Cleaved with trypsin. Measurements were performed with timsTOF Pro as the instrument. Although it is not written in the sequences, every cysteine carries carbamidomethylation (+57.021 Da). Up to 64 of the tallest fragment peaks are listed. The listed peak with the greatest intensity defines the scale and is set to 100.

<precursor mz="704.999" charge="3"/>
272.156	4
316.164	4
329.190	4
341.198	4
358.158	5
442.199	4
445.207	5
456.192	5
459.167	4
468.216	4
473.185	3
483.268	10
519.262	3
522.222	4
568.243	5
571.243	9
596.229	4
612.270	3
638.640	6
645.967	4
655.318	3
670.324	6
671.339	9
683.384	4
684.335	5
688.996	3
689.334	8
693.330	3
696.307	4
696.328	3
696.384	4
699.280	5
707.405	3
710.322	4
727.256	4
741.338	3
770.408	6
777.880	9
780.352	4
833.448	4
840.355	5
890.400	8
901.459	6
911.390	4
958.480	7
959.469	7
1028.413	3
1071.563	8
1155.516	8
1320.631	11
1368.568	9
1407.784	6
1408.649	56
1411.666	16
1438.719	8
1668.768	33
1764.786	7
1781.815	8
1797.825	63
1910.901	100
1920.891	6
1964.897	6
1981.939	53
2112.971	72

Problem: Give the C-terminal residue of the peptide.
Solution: The residue is lysine (K).

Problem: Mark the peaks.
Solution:
mz,ion
341.198,y3 +GHK
483.268,y5 +AA
683.384,y7 +SL
770.408,y8 +S
901.459,y9 +M
958.480,y10 +G
1071.563,y11 +I
670.324,y13²⁺ +HM
1438.719,y14 +V
1668.768,y16 +N[+0.9840]D
1797.825,y17 +E
1910.901,y18 +I
1981.939,y19 +A
316.164,b3 +MAI
445.207,b4 +E
911.390,b8
456.192,b8²⁺
1155.516,b10 +MI
890.400,y17-H2O²⁺
1964.897,y19-NH3
2112.971,precursor
358.158,int IEN[+0.9840]
459.167,int EN[+0.9840]DV
473.185,int IEN[+0.9840]D

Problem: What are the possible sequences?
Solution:
- MAIEN[+0.9840]DVHMIGMSSLAAGHK | 0.90

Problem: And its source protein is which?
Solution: methylmalonyl-CoA mutase (Amuc_1983, B2UNS8), residues 629 to 648.

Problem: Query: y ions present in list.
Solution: y3, y5, y7, y8, y9, y10, y11, y13, y14, y16, y17, y18 and y19.

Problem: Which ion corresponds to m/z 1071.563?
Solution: Ion y11 is the peak at m/z 1071.563: the last 11 residues (IGMSSLAAGHK), charge 1+.